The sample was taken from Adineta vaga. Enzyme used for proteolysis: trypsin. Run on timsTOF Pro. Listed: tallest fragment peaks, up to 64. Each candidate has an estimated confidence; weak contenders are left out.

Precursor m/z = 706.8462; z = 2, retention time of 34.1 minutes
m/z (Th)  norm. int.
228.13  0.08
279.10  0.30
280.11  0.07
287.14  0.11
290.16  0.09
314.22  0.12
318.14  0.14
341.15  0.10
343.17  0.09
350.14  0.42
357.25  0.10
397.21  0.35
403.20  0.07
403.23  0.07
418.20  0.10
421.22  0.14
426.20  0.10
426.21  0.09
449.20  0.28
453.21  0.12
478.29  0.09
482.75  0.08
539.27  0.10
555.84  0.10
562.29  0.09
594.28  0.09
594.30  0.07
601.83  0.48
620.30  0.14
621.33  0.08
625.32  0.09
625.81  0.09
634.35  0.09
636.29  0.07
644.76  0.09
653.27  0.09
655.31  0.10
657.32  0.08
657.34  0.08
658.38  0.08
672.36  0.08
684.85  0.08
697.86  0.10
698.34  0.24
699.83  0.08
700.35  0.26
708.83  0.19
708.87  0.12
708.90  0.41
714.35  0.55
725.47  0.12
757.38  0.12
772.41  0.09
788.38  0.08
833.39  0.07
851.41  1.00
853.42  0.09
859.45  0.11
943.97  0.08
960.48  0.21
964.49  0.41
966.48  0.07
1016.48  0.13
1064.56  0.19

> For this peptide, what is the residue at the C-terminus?
It is lysine (K).

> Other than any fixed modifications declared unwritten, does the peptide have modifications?
No, nothing to report.

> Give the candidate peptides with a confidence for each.
YDAVLHGPYYSK - high, 99%

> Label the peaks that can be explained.
397.21	y3
657.32	y5
714.35	y6
851.41	y7
426.21	y7^2
964.49	y8
482.75	y8^2
625.32	y11^2
279.10	b2
350.14	b3
449.20	b4
562.29	b5
853.42	b8
1016.48	b9
833.39	y7-18
698.34	parent-17^2
318.14	int GPY